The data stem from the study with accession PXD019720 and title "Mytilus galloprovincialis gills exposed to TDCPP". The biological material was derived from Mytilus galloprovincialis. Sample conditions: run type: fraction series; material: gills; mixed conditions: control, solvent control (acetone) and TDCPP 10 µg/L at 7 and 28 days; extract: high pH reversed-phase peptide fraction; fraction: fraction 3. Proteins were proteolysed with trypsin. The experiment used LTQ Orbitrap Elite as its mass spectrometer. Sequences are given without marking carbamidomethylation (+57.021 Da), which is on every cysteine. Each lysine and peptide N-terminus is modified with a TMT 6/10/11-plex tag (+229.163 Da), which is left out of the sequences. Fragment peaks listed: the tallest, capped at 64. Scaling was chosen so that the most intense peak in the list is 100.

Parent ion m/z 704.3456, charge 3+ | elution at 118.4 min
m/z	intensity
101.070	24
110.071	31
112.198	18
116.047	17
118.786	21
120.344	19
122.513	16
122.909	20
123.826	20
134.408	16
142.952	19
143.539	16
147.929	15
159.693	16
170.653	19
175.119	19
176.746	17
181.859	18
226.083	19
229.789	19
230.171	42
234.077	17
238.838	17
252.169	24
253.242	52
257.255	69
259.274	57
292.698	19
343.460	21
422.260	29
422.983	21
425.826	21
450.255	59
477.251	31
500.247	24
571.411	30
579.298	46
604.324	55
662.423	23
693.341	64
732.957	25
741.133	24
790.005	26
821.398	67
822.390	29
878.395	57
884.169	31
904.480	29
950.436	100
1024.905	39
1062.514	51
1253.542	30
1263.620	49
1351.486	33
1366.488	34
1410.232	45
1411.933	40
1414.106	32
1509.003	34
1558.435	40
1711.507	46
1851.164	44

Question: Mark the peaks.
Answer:
ion	m/z
b6	950.44
b5	821.40
b4	693.34
b2	450.26
y7	878.40
y5	604.32
y9	1062.51
b3	579.30
tag ion	230.17
y14-H2O(2+)	822.39
a2	422.26
imm Q	101.07
y1	175.12

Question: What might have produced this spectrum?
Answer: GYENQEVALNCGQMLR [secure]

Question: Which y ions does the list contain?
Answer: y1, y5, y7 and y9.